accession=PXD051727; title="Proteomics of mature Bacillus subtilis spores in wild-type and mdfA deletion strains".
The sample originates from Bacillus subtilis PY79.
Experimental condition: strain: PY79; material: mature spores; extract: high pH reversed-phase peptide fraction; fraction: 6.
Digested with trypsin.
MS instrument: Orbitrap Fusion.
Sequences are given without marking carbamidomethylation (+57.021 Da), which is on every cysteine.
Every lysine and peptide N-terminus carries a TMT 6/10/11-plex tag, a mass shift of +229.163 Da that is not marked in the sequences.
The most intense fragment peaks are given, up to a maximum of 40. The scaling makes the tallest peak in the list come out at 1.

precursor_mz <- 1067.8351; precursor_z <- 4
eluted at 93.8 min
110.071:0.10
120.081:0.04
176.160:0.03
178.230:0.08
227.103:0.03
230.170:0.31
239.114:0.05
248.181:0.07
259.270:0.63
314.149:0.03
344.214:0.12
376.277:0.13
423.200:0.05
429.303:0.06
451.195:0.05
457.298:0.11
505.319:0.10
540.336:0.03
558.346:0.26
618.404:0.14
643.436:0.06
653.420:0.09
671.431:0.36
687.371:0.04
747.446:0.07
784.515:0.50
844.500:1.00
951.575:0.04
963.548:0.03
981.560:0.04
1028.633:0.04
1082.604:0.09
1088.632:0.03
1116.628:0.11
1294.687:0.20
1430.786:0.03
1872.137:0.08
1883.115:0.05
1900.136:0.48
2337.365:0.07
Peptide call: NITILPFSAENIKPGM(ox)TVIAGNAFPDTHPEIEK (0.90)
Molecular formula: C185[13C]12H314N43[15N]3O56S; Monoisotopic mass: 4267.3171 Da; Share of listed intensity explained: 81%; Bonds covered: 15 of 32; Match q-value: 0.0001; Measured neutral mass: 4267.311 Da; Stretches of unproven order: P6-F7, S8-K13, P14-F24, P25-D26
Fragment assignments:
110.071 immonium H
120.081 immonium F
227.103 internal PE
230.170 tag ion
239.114 internal TH
314.149 internal AGNA
344.214 b1
376.277 y1
429.303 a2
451.195 internal PDTH
457.298 b2
505.319 y2
540.336 b3-H2O
558.346 b3
618.404 y3
643.436 a4
653.420 b4-H2O
671.431 b4
747.446 y4
784.515 b5
844.500 y5
963.548 y6-H2O
981.560 y6
1028.633 b7
1082.604 y7
1294.687 y9
1872.137 a13
1883.115 b13-NH3
1900.136 b13
2337.365 b18-CH4SO